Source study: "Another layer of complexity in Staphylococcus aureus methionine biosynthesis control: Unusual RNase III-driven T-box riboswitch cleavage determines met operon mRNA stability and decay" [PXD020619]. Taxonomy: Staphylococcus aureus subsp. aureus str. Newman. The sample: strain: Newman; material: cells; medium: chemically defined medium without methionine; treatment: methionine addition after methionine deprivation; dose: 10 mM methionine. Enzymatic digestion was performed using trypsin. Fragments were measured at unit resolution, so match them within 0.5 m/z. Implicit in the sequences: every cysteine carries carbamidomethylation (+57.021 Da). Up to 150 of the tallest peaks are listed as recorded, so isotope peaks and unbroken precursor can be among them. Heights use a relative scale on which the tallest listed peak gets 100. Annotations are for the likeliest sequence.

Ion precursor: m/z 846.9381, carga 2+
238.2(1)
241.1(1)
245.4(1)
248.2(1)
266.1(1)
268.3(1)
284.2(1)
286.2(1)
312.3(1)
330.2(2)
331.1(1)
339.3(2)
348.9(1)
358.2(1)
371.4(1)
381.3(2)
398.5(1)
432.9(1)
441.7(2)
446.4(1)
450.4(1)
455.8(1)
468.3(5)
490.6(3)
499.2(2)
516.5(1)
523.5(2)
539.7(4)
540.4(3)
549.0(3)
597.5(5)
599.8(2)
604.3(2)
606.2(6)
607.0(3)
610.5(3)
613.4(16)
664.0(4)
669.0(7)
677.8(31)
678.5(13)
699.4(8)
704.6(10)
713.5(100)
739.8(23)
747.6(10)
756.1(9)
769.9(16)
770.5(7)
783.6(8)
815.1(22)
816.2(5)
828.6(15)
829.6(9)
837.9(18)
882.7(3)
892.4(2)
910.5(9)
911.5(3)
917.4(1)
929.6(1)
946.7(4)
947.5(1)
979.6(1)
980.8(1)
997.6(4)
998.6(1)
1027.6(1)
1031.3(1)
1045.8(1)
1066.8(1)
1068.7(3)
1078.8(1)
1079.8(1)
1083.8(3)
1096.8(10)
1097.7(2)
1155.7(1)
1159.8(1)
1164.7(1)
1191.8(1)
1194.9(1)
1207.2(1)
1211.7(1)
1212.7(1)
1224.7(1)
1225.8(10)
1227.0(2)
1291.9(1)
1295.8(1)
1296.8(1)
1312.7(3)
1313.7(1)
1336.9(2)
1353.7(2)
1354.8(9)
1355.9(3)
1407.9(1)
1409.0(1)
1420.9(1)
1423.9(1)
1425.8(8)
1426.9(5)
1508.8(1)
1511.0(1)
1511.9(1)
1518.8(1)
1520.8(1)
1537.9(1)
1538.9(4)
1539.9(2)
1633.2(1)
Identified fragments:
713.5 → b12++
677.8 → b11++
837.9 → p-H2O++
613.4 → b10++
747.6 → b6+
1225.8 → b10+
1096.8 → b9+
704.6 → b12-H2O++
910.5 → b7+
1354.8 → b11+
783.6 → y7+
1425.8 → b12+
597.5 → y5+
468.3 → y4+
1426.9 → b12+ M+1
946.7 → y8+
1538.9 → b13+
997.6 → b8+
1083.8 → y9+
1355.9 → b11+ M+1
549.0 → b9++
1312.7 → y11+
1068.7 → a9+
610.5 → b5+
911.5 → b7+ M+1
1539.9 → b13+ M+1
339.3 → y3+
1097.7 → b9+ M+1
1227.0 → b10+ M+1
947.5 → y8+ M+1
1313.7 → y11+ M+1
998.6 → b8+ M+1
Peptide call: VDR(+10.01)TQHYSVEEAIK(+8.01)
Est. probability: 0.99
Modifications: a heavy SILAC label on R3 and a heavy SILAC label on K14 | Chemical formula: C60[13C]12H115N15[15N]6O25 | Error: +1.1 ppm | Matched intensity: 58% | Bond coverage: 10 of 13 | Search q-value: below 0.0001 | Protein: Large ribosomal subunit protein uL1 (rplA, A6QEJ0) | Position in protein: 15-28 | Measured neutral mass: 1691.862 Da